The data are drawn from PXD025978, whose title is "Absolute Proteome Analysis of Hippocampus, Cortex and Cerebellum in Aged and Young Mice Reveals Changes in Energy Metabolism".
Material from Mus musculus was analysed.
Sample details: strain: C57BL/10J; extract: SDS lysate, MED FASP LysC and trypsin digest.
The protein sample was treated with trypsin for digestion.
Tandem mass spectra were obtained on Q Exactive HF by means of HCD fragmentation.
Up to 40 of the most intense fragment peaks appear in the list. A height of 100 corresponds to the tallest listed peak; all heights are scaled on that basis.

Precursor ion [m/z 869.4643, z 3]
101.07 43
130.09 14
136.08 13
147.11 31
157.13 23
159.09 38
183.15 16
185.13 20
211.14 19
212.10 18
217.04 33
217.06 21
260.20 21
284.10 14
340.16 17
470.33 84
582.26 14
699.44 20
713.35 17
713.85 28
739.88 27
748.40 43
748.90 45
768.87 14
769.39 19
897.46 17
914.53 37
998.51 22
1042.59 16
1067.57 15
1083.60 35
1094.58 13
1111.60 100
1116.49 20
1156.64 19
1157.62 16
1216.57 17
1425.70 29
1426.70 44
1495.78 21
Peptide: WNAQRIQTLPNQNQSQTQPLLK - 90%
Modified residues: none
Elemental formula: C113H184N36O35
Theoretical neutral mass: 2605.3725 Da
Mass error: -0.5 ppm
Explained intensity: 69%
Organism: Mus musculus
Ions assigned: 101.07 [immonium Q] | 130.09 [y1-NH3] | 147.11 [y1] | 159.09 [immonium W] | 183.15 [int(LP-CO)] | 211.14 [int(LP)] | 212.10 [int(PN)] | 260.20 [y2] | 284.10 [b2-NH3] | 340.16 [int(PNQ)] | 470.33 [y4] | 582.26 [int(PNQNQ)] | 699.44 [y6] | 739.88 [y13-NH3 2+] | 748.40 [y13 2+] | 748.90 [y13 2+ M+1] | 897.46 [b7] | 914.53 [y8] | 998.51 [b8] | 1042.59 [y9] | 1083.60 [a9] | 1094.58 [b9-NH3] | 1111.60 [b9] | 1156.64 [y10] | 1495.78 [y13]